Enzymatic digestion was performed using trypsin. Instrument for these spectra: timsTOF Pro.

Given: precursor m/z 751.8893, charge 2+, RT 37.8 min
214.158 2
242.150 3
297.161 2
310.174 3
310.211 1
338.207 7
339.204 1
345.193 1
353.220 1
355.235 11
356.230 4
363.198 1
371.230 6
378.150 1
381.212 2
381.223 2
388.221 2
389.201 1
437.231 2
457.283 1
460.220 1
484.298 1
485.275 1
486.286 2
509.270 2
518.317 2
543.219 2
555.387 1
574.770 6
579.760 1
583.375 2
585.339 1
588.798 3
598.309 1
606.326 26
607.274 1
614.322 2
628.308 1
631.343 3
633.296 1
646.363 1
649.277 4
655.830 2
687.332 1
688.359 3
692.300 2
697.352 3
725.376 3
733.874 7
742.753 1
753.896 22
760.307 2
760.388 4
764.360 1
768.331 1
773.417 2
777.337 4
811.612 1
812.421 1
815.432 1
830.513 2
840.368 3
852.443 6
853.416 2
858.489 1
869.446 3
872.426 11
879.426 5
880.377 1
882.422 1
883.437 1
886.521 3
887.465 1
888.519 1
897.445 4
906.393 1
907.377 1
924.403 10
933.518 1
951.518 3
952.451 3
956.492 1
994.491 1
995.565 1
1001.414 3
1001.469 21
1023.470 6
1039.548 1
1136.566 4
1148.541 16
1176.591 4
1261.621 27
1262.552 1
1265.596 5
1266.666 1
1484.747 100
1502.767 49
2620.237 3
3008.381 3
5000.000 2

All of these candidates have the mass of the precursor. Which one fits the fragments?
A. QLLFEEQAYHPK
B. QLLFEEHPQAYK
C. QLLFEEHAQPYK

B (QLLFEEHPQAYK). b and y ions with a match: 10 for A, 15 for B and 12 for C.

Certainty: confident, 99%
Peak assignments: 214.158 (a2) | 242.150 (b2) | 310.174 (y2) | 338.207 (b3-17) | 355.235 (b3) | 381.212 (y3) | 460.220 (internal PQAY) | 484.298 (b4-18) | 485.275 (b4-17) | 509.270 (y4) | 543.219 (internal FEEH) | 574.770 (y9^2+) | 606.326 (y5) | 614.322 (b5-17) | 631.343 (b5) | 760.388 (b6) | 869.446 (a7) | 872.426 (y7) | 879.426 (b7-18) | 897.445 (b7) | 994.491 (b8) | 1001.469 (y8) | 1148.541 (y9) | 1261.621 (y10) | 1502.767 (prec)